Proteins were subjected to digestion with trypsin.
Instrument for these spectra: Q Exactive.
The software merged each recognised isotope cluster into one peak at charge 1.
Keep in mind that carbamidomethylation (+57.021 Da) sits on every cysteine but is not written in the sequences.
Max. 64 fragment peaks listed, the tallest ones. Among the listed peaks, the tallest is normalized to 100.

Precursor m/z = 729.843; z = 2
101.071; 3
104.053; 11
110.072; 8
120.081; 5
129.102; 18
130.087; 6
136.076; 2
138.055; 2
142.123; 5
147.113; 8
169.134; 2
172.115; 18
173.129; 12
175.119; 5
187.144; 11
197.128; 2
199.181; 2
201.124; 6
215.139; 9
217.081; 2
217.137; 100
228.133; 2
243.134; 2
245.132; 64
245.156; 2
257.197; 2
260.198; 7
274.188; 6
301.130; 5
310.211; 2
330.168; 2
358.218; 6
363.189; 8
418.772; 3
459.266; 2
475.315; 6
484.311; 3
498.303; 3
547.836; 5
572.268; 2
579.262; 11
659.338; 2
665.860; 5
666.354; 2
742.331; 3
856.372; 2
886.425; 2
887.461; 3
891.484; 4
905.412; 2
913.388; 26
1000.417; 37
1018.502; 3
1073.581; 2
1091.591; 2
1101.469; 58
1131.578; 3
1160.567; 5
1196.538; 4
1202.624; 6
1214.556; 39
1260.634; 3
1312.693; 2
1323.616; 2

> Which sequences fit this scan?
MIITSGNYSESEK
Match confidence: high

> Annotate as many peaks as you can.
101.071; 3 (?)
104.053; 11 (imm. M)
110.072; 8 (?)
120.081; 5 (?)
129.102; 18 (y1-H2O)
130.087; 6 (y1-NH3)
136.076; 2 (imm. Y)
138.055; 2 (?)
142.123; 5 (?)
147.113; 8 (y1)
169.134; 2 (?)
172.115; 18 (?)
173.129; 12 (?)
175.119; 5 (?)
187.144; 11 (internal-IT-CO)
197.128; 2 (internal-IT-H2O)
199.181; 2 (?)
201.124; 6 (?)
215.139; 9 (internal-IT)
217.081; 2 (internal-SE)
217.137; 100 (a2)
228.133; 2 (?)
243.134; 2 (?)
245.132; 64 (b2)
245.156; 2 (?)
257.197; 2 (?)
260.198; 7 (?)
274.188; 6 (?)
301.130; 5 (?)
310.211; 2 (?)
330.168; 2 (?)
358.218; 6 (b3)
363.189; 8 (y3)
418.772; 3 (?)
459.266; 2 (b4)
475.315; 6 (?)
484.311; 3 (?)
498.303; 3 (?)
547.836; 5 (?)
572.268; 2 (?)
579.262; 11 (y5)
659.338; 2 (?)
665.860; 5 (?)
666.354; 2 (?)
742.331; 3 (y6)
856.372; 2 (y7)
886.425; 2 (?)
887.461; 3 (?)
891.484; 4 (?)
905.412; 2 (?)
913.388; 26 (y8)
1000.417; 37 (y9)
1018.502; 3 (?)
1073.581; 2 (?)
1091.591; 2 (?)
1101.469; 58 (y10)
1131.578; 3 (?)
1160.567; 5 (?)
1196.538; 4 (y11-H2O)
1202.624; 6 (?)
1214.556; 39 (y11)
1260.634; 3 (?)
1312.693; 2 (?)
1323.616; 2 (?)

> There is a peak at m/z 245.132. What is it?
That's b2 at m/z 245.132, in other words the first 2 residues (MI), charge 1+.

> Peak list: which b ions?
b2, b3 and b4.

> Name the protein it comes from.
Deoxyribonuclease TATDN1 (NEMVEDRAFT_v1g81932, A7RI60), residues 35 to 47.

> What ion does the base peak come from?
m/z 217.137 is a2: the first 2 residues (MI), charge 1+, minus CO.